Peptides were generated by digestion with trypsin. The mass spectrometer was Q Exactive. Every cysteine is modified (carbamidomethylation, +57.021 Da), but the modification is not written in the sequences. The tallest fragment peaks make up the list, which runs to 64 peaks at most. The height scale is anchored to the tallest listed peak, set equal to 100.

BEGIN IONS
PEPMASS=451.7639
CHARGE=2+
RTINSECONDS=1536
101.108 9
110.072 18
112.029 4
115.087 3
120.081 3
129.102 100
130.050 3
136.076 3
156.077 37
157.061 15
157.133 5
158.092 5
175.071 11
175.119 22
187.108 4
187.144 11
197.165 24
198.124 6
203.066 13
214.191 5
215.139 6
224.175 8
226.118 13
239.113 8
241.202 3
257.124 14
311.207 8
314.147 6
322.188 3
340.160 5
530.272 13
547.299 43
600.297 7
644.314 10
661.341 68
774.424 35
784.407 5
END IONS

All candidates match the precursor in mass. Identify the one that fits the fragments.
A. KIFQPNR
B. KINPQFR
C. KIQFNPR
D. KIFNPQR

B
Matched fragment ions of the b and y series: 3 for A, 5 for B, 3 for C and 3 for D.

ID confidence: high, 99%
Labelled peaks: 175.119 [y(1) +R], 322.188 [y(2) +F], 547.299 [y(4) +PQ], 661.341 [y(5) +N], 774.424 [y(6) +I], 158.092 [y(1)-17], 530.272 [y(4)-17], 644.314 [y(5)-17], 224.175 [b(2)-18], 101.108 [a(1)], 214.191 [a(2)], 198.124 [int PQ-28], 226.118 [int PQ], 340.160 [int NPQ], 120.081 [imm(F)]